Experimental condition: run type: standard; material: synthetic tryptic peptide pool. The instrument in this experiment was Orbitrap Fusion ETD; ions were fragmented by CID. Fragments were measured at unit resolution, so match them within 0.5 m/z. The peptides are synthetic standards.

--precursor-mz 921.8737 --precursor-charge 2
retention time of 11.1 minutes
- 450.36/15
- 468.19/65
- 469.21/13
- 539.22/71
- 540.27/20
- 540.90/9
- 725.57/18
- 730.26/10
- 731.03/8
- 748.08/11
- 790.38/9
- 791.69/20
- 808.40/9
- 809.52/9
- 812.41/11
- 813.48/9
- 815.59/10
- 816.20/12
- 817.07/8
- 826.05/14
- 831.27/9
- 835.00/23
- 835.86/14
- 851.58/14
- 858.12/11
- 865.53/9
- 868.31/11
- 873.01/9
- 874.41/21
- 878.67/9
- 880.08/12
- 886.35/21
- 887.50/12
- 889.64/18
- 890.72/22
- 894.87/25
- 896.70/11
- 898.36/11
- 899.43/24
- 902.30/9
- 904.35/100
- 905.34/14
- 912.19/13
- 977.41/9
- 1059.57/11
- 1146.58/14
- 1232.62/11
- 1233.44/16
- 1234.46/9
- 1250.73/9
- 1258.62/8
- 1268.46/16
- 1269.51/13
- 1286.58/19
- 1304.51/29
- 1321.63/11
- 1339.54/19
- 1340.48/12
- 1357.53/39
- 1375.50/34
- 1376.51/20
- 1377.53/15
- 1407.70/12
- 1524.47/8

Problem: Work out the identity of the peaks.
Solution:
468.19 → y4
539.22 → y5
812.41 → y8
899.43 → y9
450.36 → y9²⁺
1059.57 → y10
1146.58 → y11
1233.44 → y12
1407.70 → y14
835.00 → y17²⁺
1304.51 → b14
1375.50 → b15
1357.53 → b15-H2O
469.21 → y4+i
540.27 → y5+i
1234.46 → y12+i
1376.51 → b15+i

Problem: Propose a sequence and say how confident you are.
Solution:
1. SSSSSSSSSC[+57.0215]SSSVAPSQH - 99%

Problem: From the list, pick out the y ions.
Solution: y4, y5, y8, y9, y10, y11, y12, y14 and y17.